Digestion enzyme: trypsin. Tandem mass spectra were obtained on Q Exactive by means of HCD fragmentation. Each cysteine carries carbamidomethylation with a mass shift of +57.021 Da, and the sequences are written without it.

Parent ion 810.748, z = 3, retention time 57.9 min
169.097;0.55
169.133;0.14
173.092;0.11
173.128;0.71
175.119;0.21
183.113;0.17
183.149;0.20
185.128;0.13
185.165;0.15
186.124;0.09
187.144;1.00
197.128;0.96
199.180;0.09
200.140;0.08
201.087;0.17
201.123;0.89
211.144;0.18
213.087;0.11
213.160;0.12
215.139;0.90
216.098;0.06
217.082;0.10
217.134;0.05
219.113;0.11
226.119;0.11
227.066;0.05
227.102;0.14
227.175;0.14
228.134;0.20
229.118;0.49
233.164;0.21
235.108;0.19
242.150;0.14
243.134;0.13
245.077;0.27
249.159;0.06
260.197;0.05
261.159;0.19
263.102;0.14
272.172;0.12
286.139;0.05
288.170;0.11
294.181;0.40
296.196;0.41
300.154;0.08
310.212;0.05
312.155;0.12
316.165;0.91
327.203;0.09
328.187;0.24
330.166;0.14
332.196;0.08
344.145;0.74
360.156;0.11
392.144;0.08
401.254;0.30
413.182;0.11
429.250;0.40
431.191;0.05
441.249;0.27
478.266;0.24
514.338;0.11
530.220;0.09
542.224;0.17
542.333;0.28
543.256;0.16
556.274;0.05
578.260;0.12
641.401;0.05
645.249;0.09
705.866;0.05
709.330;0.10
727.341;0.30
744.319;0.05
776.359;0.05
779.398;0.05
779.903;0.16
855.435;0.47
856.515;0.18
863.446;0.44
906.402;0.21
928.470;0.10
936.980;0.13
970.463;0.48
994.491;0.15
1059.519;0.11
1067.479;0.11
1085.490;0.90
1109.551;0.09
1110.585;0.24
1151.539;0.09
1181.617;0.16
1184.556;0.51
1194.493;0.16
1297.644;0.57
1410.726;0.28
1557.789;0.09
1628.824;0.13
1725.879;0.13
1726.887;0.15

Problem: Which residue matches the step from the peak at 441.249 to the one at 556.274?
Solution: For a gap of 115.025, the match is aspartate (D), with residue mass 115.027.

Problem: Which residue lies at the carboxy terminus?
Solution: Lysine, i.e. K.

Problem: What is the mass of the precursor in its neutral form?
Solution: The m/z less the proton mass (1.00728), all multiplied by 3, is 2429.222 Da.

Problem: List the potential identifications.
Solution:
1) ITVEDFPAFILVDDKGNDFFK | 99%

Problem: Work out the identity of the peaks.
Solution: y2 (294.181), y3 (441.249), y4 (556.274), y6 (727.341), y7 (855.435), y8 (970.463), y9 (1085.490), y10 (1184.556), y11 (1297.644), y12 (1410.726), y12++ (705.866), y13 (1557.789), y13++ (779.398), y14 (1628.824), y15 (1725.879), y15++ (863.446), y16++ (936.980), y17++ (994.491), b2 (215.139), y6-H2O (709.330), y9-H2O (1067.479), y16-NH3++ (928.470), b2-H2O (197.128), b3-H2O (296.196), a2 (187.144), internal PA (169.097), internal TV-CO (173.128), internal TV-H2O (183.113), internal LV-CO (185.165), internal KG (186.124), internal IL-CO (199.180), internal TV (201.123), internal LV (213.160), internal ED-CO (217.082), internal AF (219.113), internal ED-H2O (227.066), internal IL (227.175), internal VE (229.118), internal FI-CO (233.164), internal DF-CO (235.108), internal ED (245.077), internal FI (261.159), internal DF (263.102), internal TVE-H2O (312.155), internal FPA (316.165), internal LVD (328.187), internal TVE (330.166), internal AFI (332.196), internal VED (344.145), internal DFP (360.156), internal EDF (392.144), internal PAFI (429.250), internal DFPA (431.191), internal PAFIL (542.333), internal PAFILV (641.401), y15 13C (1726.887)

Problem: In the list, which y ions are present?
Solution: y2, y3, y4, y6, y7, y8, y9, y10, y11, y12, y13, y14, y15, y16 and y17.

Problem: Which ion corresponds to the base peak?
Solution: m/z 187.144 is due to a2, that is, the first 2 residues (IT), charge 1+, minus CO.

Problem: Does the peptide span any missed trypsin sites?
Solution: 1, namely after K15.

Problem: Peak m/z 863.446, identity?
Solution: m/z 863.446 is y15++: the last 15 residues (PAFILVDDKGNDFFK), charge 2+.